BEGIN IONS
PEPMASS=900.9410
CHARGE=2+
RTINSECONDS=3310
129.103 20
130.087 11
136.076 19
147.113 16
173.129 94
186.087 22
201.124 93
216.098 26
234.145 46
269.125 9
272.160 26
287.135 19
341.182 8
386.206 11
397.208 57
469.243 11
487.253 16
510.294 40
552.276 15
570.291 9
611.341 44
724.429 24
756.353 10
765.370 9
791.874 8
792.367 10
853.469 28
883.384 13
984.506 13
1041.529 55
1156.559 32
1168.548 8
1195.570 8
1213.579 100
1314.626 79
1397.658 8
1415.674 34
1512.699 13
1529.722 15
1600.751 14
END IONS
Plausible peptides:
#1 SLANTTGDGMELTLYSK | 0.99
PTMs: none; Chemical formula: C76H125N19O29S; Theoretical neutral mass: 1799.8611 Da; Precursor mass error: +3.5 ppm
Annotation:
129.10	y1-18
130.09	y1-17
136.08	Imm-Y
147.11	y1
173.13	a2
186.09	internal-AN
201.12	b2
216.10	internal-NT
234.15	y2
269.13	internal-ANT-18
272.16	b3
287.14	internal-ANT
386.21	b4
397.21	y3
469.24	b5-18
487.25	b5
510.29	y4
570.29	b6-18
611.34	y5
724.43	y6
756.35	y14-18^2
765.37	y14^2
791.87	y15-18^2
792.37	y15-17^2
853.47	y7
984.51	y8
1041.53	y9
1156.56	y10
1195.57	y11-18
1213.58	y11
1314.63	y12
1397.66	y13-18
1415.67	y13
1512.70	y14-17
1529.72	y14
1600.75	y15

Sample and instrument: Sample origin: Maribacter sp. MAR_2009_72. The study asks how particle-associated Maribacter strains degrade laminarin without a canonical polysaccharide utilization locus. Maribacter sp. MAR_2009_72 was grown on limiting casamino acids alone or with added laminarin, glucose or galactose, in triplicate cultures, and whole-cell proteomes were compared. Sample details: strain: MAR_2009_72 (DSM 29384); material: cells; medium: HaHa_100V with 0.3 g/L casamino acids; treatment: galactose; dose: 2 g/L; time: harvest at OD600 0.25. Cleaved with trypsin. The instrument was Q Exactive HF, and the fragmentation method was HCD.